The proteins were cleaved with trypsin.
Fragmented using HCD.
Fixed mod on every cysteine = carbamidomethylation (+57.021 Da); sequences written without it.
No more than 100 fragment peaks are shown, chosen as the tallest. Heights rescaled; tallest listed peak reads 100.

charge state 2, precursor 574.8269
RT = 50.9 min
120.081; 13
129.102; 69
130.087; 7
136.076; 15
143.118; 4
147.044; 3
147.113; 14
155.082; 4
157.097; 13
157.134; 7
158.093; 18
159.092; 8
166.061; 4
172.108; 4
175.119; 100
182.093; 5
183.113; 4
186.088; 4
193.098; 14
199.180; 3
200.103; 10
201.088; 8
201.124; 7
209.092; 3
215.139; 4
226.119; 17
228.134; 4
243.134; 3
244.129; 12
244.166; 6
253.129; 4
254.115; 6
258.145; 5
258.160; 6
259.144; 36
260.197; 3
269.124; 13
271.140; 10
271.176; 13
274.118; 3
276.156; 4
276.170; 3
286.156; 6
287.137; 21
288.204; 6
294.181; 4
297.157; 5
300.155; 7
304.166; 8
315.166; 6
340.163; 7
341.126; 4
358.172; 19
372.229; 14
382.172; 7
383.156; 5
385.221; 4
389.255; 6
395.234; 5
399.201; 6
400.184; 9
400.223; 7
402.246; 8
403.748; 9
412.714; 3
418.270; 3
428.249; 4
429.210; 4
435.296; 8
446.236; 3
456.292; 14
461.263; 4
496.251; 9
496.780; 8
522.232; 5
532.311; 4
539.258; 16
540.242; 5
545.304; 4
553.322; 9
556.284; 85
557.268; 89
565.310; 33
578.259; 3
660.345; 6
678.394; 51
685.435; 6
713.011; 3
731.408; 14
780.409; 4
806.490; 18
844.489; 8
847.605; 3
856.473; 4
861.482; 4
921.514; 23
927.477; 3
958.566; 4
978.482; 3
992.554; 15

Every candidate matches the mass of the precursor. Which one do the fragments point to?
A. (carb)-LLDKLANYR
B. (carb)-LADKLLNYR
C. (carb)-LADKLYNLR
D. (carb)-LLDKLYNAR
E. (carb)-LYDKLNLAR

C fits best. Ion types: b and y; matched: 4 for A, 11 for B, 13 for C, 5 for D and 4 for E.

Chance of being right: 0.99
Explained peaks: [(129.102, "a1"), (136.076, "imm. Y"), (157.097, "b1"), (158.093, "y1-NH3"), (175.119, "y1"), (228.134, "b2"), (271.176, "y2-NH3"), (288.204, "y2"), (315.166, "a3"), (385.221, "y3-NH3"), (395.234, "y6-NH3(2+)"), (402.246, "y3"), (403.748, "y6(2+)"), (428.249, "internal ADKL"), (461.263, "y7(2+)"), (496.780, "y8(2+)"), (565.310, "y4"), (678.394, "y5"), (806.490, "y6"), (921.514, "y7"), (992.554, "y8")]